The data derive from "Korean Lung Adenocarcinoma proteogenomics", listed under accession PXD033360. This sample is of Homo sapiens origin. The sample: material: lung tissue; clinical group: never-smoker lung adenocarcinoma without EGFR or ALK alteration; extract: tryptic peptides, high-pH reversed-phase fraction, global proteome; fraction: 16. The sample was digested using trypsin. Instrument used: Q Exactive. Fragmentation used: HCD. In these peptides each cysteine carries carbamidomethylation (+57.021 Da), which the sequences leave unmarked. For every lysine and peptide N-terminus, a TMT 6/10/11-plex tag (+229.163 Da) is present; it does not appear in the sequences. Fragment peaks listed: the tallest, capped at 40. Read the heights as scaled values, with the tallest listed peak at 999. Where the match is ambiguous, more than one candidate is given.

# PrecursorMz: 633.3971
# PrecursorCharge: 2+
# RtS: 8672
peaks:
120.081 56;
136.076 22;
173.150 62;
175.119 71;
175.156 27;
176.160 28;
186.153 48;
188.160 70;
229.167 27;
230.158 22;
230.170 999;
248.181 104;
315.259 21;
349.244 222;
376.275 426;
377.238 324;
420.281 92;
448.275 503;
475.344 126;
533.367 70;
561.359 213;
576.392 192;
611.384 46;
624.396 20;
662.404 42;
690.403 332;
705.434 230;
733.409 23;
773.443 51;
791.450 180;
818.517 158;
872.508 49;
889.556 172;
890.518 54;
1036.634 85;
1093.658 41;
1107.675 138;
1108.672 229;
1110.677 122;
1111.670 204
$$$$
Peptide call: FAIETVK
Confidence: 99%
Other contenders: none
PTMs: only the fixed ones | Molecular formula: C54[13C]8H102N10[15N]2O15 | Theoretical neutral mass: 1264.7797 Da | Precursor mass error: -0.0 ppm | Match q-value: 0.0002 | Precursor neutral mass: 1264.780 Da | Order not shown by the fragments: none
Peak annotations: 120.081 [Imm-F]; 230.170 [intact tag]; 349.244 [a1]; 376.275 [y1]; 377.238 [b1]; 420.281 [a2]; 448.275 [b2]; 475.344 [y2]; 533.367 [a3]; 561.359 [b3]; 576.392 [y3]; 624.396 [parent-H2O++]; 662.404 [a4]; 690.403 [b4]; 705.434 [y4]; 773.443 [b5-H2O]; 791.450 [b5]; 818.517 [y5]; 872.508 [b6-H2O]; 889.556 [y6]; 890.518 [b6]